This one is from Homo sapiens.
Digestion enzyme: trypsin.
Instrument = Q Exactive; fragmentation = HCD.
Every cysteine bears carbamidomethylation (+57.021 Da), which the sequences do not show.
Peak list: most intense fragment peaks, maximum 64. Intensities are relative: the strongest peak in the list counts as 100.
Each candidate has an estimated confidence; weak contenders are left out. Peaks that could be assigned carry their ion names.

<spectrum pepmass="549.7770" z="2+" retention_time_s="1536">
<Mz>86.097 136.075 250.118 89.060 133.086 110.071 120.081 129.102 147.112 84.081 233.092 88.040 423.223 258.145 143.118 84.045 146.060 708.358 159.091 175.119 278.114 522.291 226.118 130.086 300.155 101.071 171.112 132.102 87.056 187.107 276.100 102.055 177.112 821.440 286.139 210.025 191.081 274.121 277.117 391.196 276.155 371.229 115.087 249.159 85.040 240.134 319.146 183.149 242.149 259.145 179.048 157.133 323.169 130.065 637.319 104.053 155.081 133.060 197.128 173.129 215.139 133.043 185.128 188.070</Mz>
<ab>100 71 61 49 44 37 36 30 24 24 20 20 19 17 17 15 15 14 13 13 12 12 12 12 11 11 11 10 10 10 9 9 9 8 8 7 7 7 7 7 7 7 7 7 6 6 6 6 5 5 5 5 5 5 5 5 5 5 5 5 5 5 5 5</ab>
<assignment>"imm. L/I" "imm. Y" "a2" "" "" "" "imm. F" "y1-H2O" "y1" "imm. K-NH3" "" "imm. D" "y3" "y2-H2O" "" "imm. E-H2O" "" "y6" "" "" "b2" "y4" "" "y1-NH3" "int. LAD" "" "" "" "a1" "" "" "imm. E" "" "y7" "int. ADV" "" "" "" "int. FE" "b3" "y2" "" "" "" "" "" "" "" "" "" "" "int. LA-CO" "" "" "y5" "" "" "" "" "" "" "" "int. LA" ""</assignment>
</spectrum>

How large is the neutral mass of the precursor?
Result 1097.539 Da; calc: (m/z − 1.00728) × 2.

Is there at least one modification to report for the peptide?
No reportable modification.

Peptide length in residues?
9 residues in total.

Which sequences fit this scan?
NYLADVFEK
ID confidence: high, 99%

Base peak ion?
m/z: 86.097 | Ion: imm. L/I | Description: the immonium ion of leucine or isoleucine